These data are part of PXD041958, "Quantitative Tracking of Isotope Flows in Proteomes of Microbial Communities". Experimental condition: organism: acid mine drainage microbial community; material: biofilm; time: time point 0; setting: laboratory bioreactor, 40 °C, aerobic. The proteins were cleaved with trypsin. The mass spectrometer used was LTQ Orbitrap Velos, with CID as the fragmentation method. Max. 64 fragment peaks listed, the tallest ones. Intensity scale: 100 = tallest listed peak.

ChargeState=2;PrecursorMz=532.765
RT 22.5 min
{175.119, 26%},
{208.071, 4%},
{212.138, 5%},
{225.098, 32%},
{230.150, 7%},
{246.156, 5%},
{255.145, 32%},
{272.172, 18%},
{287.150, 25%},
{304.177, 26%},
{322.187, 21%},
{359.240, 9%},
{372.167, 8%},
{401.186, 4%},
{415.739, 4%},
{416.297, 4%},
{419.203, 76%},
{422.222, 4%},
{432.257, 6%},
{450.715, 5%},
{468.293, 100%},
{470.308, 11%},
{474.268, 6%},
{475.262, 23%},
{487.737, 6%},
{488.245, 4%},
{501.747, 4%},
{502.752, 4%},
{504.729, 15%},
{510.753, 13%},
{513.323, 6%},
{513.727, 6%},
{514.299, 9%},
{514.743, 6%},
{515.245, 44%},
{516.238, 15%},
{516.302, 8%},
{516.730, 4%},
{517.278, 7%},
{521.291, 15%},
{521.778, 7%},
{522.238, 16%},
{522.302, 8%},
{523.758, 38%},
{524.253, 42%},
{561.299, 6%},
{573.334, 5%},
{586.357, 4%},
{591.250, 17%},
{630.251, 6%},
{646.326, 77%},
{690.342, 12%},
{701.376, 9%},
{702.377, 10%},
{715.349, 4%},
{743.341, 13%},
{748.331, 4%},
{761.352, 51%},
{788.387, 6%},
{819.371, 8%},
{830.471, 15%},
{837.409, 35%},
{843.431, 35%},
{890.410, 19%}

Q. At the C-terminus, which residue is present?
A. Arginine (R).

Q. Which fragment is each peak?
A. 175.119: y1, 246.156: y2, 475.262: y5, 646.326: y7, 761.352: y8, 304.177: b2, 419.203: b3, 748.331: b7, 819.371: b8, 890.410: b9, 743.341: y8-H2O, 450.715: y9-NH3²⁺, 287.150: b2-NH3, 523.758: p-H2O²⁺, 524.253: p-NH3²⁺

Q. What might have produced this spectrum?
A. FRDGNGTAAR
Confidence: confident
Other possibilities: none

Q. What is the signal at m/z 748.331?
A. Ion: b7. m/z: 748.331. Corresponds to the first 7 residues (FRDGNGT), charge 1+.

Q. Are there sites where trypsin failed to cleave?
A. 1 found, after R2.

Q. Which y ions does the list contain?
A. y1, y2, y5, y7 and y8.

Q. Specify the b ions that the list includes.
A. b2, b3, b7, b8 and b9.